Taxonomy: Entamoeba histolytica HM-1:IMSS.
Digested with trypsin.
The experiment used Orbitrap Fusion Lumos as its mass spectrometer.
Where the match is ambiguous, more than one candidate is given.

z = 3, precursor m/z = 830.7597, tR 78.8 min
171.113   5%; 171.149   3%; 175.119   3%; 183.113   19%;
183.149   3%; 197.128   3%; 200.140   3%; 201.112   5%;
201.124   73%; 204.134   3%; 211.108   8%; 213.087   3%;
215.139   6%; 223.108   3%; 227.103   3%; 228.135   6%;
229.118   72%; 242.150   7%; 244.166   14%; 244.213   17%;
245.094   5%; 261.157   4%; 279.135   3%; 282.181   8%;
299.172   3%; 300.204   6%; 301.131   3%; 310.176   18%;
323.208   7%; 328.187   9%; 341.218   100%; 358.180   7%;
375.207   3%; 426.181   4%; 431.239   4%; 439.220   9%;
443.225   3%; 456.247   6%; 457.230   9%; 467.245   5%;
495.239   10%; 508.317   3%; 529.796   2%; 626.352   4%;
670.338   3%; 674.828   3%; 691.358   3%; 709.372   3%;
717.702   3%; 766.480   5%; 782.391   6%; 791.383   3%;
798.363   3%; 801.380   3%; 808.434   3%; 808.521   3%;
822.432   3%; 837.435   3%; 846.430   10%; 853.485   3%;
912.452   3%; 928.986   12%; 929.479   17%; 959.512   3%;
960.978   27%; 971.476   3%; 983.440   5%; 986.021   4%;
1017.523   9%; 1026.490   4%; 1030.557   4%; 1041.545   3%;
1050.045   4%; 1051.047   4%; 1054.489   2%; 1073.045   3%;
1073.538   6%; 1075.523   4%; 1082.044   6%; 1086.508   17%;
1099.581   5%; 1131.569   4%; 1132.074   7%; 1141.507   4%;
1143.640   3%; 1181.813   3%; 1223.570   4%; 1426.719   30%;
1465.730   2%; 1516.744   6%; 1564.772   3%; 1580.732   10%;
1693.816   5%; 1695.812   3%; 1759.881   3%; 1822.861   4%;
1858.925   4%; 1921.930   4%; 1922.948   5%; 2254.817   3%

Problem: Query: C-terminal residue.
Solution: Lysine (K)

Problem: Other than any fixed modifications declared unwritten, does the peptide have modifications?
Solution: Yes, the peptide has oxidation on M7.

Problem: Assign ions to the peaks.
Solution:
- 244.166: y2+ +PK
- 341.218: y3+ +P
- 171.113: y3++
- 456.247: y4+ +D
- 626.352: y6+ +GI
- 853.485: y8+ +NL
- 1426.719: y13+
- 782.391: y14++ +H
- 912.452: y16++ +M[Oxidation]L
- 960.978: y17++ +P
- 1017.523: y18++ +L
- 1082.044: y19++ +E
- 1131.569: y20++ +V
- 229.118: b2+ +EV
- 328.187: b3+ +V
- 457.230: b4+ +E
- 1921.930: b17+
- 1075.523: b19++ +ID
- 323.208: y3-H2O+
- 928.986: y17-CH4SO++
- 1050.045: y19-CH4SO++
- 1073.045: y19-H2O++
- 1073.538: y19-NH3++
- 1099.581: y20-CH4SO++
- 211.108: b2-H2O+
- 310.176: b3-H2O+
- 439.220: b4-H2O+
- 201.124: a2+
- 200.140: int(NL-CO)
- 213.087: int(DP)
- 227.103: int(PE)
- 228.135: int(NL)
- 245.094: int(PM[Oxidation])
- 358.180: int(LPM[Oxidation])
- 495.239: int(PM[Oxidation]LH)
- 929.479: y17-CH4SO++ isotope
- 1132.074: y20++ isotope
- 1922.948: b17+ isotope

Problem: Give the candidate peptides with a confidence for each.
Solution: EVVELPM[Oxidation]LHPEAFENLGIDPPK
Reliability: secure, 99%

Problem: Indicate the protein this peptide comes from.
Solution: 26s protease regulatory subunit (EHI_052050, C4M846), residues 174 to 195; it is shared, with other genes numbering 1.

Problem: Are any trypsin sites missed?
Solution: Zero.